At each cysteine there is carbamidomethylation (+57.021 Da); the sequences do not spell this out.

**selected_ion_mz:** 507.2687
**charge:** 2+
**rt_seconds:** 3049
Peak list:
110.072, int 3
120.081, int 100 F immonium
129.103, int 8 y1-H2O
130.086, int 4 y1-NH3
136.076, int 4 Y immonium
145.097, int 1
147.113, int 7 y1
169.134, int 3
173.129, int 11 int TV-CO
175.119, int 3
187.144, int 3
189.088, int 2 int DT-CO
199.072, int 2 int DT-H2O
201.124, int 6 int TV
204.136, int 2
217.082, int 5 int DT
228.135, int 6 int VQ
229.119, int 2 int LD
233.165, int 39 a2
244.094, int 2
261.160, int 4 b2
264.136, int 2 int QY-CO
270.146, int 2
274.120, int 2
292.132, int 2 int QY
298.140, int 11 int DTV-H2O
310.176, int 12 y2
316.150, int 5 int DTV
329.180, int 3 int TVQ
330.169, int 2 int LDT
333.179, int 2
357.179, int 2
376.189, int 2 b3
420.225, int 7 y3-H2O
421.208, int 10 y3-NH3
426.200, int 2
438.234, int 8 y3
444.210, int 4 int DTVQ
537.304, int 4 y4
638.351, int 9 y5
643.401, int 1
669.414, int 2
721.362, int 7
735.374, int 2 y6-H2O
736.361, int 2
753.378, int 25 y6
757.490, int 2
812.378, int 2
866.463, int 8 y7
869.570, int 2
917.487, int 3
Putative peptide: FLDTVQYK
ID confidence: very strong
Calculated mass: 1012.5229 Da
Explained intensity: 87%
Order not shown by the fragments: none

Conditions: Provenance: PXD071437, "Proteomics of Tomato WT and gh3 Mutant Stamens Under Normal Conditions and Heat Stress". Sample from Solanum lycopersicum. Sample details: strain: Micro-Tom; material: stamens from 10 mm floral buds. Digestion protease: trypsin. The data come from Q Exactive.